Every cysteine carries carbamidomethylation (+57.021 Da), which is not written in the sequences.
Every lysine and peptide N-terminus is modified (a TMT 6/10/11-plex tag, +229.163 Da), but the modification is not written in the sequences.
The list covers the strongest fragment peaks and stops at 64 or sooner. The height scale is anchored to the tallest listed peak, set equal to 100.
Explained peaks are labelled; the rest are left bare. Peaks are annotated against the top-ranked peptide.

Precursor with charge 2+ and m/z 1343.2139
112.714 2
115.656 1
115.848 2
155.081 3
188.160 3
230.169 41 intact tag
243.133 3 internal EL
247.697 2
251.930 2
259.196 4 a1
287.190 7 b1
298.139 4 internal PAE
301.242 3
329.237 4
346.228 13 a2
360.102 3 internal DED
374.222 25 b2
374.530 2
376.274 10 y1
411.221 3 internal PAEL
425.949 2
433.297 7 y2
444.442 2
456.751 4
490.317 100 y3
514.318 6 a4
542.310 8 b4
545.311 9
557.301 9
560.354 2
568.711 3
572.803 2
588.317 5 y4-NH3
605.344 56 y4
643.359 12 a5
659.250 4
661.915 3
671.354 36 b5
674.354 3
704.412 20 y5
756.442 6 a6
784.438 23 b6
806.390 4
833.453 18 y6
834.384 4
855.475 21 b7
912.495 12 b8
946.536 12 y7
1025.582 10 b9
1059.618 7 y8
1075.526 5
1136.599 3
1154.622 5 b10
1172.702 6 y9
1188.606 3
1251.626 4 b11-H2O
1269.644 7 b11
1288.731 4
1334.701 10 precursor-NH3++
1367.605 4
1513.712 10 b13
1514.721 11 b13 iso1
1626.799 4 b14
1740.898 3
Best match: GSPAELAGLEDEDIIIEVN[+0.9840]GGK, 0.99
Modified residues: deamidation on N19; Molecular formula: C111[13C]8H195N25[15N]2O42; Precursor mass error: -1.1 ppm; Intensity explained: 84%; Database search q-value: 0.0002; Species: Felis catus; Measured neutral mass: 2684.413 Da

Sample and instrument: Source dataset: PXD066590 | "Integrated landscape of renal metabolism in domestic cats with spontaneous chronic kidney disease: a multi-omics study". The analysed material came from Felis catus. Experimental condition: material: kidney cortex. Digestion enzyme: trypsin. Instrument: Orbitrap Fusion Lumos.